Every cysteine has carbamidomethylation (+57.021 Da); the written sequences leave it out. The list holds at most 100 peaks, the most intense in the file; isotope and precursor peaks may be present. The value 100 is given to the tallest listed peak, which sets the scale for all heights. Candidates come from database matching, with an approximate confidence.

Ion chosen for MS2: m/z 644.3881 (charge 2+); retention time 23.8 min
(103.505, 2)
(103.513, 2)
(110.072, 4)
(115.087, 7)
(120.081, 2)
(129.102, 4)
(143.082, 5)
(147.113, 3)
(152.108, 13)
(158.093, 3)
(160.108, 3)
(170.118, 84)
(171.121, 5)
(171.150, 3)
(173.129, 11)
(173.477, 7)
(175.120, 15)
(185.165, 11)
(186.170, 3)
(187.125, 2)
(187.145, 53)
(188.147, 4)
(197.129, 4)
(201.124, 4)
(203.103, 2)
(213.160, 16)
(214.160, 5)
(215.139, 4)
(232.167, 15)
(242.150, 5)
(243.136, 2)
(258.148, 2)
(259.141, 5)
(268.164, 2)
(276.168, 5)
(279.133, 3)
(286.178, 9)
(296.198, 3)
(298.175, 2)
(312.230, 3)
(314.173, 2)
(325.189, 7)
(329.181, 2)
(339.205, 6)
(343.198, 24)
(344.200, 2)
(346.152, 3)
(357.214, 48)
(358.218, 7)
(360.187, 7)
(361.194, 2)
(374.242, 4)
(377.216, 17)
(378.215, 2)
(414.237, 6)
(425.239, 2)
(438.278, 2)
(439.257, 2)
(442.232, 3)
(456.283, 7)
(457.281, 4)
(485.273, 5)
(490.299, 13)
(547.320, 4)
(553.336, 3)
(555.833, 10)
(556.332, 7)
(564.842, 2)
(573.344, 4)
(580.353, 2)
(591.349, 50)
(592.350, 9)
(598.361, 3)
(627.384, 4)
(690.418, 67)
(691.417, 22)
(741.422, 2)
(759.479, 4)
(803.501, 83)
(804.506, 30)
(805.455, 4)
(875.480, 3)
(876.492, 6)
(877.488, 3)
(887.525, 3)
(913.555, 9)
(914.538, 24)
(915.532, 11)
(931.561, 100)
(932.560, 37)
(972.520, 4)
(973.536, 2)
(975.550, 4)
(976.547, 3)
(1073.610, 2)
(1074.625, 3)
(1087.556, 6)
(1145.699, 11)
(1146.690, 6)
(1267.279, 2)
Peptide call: AAK(+86.04)QLVTITTR (90%)
Modifications: hydroxyisobutyrylation on K3; Chemical formula: C56H102N16O18; Calculated monoisotopic mass: 1286.7558 Da; Protein match: ARF GTPase-activating protein GIT1 (Git1, Q68FF6); Location: 756-766; Protein's organism: Mus musculus; Measured neutral mass: 1286.762 Da
Fragment matches: 931.561 is y8, 803.501 is y7, 690.418 is y6, 187.145 is internal TI-28, 591.349 is y5, 357.214 is b3, 932.560 is y8 iso1, 804.506 is y7 iso1, 914.538 is y8-17, 343.198 is internal K(+86.04)Q, 691.417 is y6 iso1, 377.216 is y3, 213.160 is internal LV, 175.120 is y1, 490.299 is y4, 185.165 is internal LV-28, 1145.699 is y9, 173.129 is internal VT-28, 286.178 is internal AK(+86.04), 592.350 is y5 iso1, 913.555 is y8-18, 360.187 is y3-17, 115.087 is a2, 456.283 is b8^2+, 358.218 is b3 iso1, 339.205 is b3-18, 414.237 is internal AK(+86.04)Q, 276.168 is y2, 485.273 is b4, 242.150 is internal QL, 143.082 is b2, 259.141 is y2-17, 188.147 is internal TI-28 iso1, 201.124 is internal VT, 457.281 is a4, 573.344 is y9^2+, 215.139 is internal TI, 197.129 is internal TI-18, 598.361 is b5, 158.093 is y1-17, 186.170 is internal LV-28 iso1, 344.200 is internal K(+86.04)Q iso1, 564.842 is y9-17^2+, 378.215 is y3 iso1, 580.353 is b5-18, 203.103 is internal TT

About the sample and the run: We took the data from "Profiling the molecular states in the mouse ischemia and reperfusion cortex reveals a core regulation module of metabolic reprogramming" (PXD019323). Sampled organism(s): Mus musculus. Proteolysis was carried out with trypsin. Fragmentation: HCD; instrument: Q Exactive Plus.